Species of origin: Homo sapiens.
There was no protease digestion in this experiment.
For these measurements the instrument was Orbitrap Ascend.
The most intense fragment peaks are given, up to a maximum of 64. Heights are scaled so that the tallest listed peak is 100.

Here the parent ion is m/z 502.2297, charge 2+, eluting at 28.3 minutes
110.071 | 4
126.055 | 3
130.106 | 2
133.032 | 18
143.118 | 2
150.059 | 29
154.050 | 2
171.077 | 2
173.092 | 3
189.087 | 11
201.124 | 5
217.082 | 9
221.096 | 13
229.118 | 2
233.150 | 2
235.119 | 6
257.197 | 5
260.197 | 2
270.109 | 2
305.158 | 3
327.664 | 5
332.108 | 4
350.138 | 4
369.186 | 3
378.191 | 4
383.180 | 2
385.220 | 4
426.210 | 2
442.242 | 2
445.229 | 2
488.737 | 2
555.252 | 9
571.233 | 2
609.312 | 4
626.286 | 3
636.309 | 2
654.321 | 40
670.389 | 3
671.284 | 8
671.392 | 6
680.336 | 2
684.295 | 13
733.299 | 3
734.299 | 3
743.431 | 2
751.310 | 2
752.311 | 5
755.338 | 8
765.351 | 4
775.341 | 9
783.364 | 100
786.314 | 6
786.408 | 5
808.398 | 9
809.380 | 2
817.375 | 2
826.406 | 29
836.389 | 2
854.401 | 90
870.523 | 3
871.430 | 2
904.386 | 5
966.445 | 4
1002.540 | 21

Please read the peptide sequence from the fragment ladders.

Converting the precursor at m/z 502.2297 (2+) to neutral mass gives 1002.445 Da.

y fragments, read from the C-terminus, starting with one water and one proton (19.018):
y1 150.059: +131.041 = M
y2 221.096: +71.037 = A
y3 350.138: +129.042 = E
y? 775.341: +425.203 = an unassigned stretch
y? 904.386: +129.045 = E
The gap from the last y ion to the whole peptide (MH+) is 99.07, which corresponds to V

From the N-terminus, the b series, with one proton (1.007) as its origin:
b2 229.118: +228.111 = a gap that may be D + L/I, or E + V, or M + P (this step gives no order)
b3 385.220: +156.102 = R
b4 442.242: +57.022 = G
b6 654.321: +212.079 = a gap that may be D + P (this step gives no order)
b7 783.364: +129.043 = E
b8 854.401: +71.037 = A
Gap from the last b ion to MH+ - H2O: 131.04 = M

What the steps support is VERG[212.079 Da]EAM; they leave the rest open.

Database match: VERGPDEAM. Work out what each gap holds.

PD weighs 212.080, for the gap of 212.079.
Its calculated mass is 1002.444 Da, and the precursor gives 1002.445.

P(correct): 0.99
Peaks accounted for: y1 (150.059), a2 (201.124), y2 (221.096), b2 (229.118), internal-GPD (270.109), b6(2+) (327.664), y3 (350.138), b7-H2O(2+) (383.180), b3 (385.220), internal-RGPD (426.210), b4 (442.242), b6-H2O (636.309), b6 (654.321), b7-H2O (765.351), y7 (775.341), b7 (783.364), a8 (826.406), b8-H2O (836.389), b8 (854.401), y8 (904.386)